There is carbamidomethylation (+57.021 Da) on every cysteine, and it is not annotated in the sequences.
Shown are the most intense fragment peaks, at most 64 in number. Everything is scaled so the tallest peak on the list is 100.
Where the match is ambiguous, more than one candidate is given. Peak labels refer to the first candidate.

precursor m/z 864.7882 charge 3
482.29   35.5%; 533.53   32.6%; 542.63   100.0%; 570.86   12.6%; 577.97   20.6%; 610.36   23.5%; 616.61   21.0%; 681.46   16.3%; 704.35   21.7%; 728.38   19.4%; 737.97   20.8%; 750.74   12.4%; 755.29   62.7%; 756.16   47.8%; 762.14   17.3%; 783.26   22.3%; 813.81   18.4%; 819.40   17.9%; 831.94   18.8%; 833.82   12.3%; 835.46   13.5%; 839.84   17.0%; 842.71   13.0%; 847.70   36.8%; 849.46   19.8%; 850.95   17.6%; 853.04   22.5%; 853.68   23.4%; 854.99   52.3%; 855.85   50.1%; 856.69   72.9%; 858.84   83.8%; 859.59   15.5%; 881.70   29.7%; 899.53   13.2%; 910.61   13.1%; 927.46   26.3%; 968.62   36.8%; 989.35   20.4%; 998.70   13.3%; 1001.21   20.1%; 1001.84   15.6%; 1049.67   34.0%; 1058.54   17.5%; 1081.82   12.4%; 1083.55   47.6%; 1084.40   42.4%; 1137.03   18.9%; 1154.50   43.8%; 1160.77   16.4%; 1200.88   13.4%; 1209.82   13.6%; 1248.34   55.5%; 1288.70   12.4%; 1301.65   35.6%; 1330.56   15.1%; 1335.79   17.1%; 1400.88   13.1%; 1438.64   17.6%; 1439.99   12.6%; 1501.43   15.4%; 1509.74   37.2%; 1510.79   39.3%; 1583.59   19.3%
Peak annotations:
m/z 899.53: y8
m/z 1083.55: y10 +PS
m/z 1154.50: y11 +A
m/z 577.97: y11++
m/z 813.81: y15++
m/z 927.46: y17++ +VE
m/z 1248.34: y23++
m/z 1438.64: b13
m/z 1509.74: b14 +A
m/z 755.29: b14++
m/z 847.70: b16++ +PS
m/z 989.35: b19++ +PDA
m/z 1209.82: b23++
m/z 858.84: parent-H2O+++
m/z 1510.79: b14 iso1
Candidate sequences:
1. PLSLSQIVENIEDAPSPDASLLQR - 0.90
Mods: none
Molecular formula: C112H186N30O40
Matched intensity: 31%
Cleavages seen: 8 of 23
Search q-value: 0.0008
Observed mass: 2591.343 Da
Order taken from the database: L2-I7, V8-E9, N10-D13, P15-S16, P17-A19, S20-Q23

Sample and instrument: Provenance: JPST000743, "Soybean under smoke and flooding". Sample conditions: organism: Glycine max. Cleavage enzyme: trypsin. Measurements were performed with LTQ Orbitrap as the instrument. The fragment scans are low resolution (about ±0.5 m/z).